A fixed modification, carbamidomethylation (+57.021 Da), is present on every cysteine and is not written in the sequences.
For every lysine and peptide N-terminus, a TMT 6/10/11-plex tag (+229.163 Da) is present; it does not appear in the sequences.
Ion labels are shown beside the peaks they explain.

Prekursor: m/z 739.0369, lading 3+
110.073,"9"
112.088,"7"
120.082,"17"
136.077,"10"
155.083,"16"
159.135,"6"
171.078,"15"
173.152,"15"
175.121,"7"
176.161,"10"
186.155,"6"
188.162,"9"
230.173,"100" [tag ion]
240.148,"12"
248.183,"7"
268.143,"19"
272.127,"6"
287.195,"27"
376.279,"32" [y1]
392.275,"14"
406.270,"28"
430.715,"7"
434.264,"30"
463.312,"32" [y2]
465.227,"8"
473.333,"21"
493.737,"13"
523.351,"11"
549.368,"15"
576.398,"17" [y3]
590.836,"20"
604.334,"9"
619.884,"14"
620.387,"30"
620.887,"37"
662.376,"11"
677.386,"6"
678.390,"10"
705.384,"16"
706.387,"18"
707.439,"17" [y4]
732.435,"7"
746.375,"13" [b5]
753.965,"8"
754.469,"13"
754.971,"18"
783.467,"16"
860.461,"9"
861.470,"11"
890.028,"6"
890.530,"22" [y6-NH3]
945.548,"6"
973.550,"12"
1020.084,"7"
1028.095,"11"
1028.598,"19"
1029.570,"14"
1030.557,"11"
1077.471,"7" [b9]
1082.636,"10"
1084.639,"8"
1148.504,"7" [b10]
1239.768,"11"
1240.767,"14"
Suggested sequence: LGCGEGGCGACTVMISK, probability 0.90
PTMs: only the fixed ones; Formula: C84[13C]8H157N23[15N]2O29S4; Theoretical neutral mass: 2214.0671 Da; Precursor error: +9.8 ppm; Share of listed intensity explained: 25%; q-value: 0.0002; Protein match: Xanthine dehydrogenase/oxidase (Xdh, Q00519); Residues: 44-60; Neutral mass: 2214.089 Da; Residues the ladder does not order: L1-E5, G6-G9, C11-V13

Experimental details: Experimental condition: organism: Mus musculus; material: skin; treatment: vehicle (propylene glycol, ethanol, water); time: 1 week; fraction: 4. Proteolysis: trypsin. How were the spectra acquired? On Q Exactive, using HCD.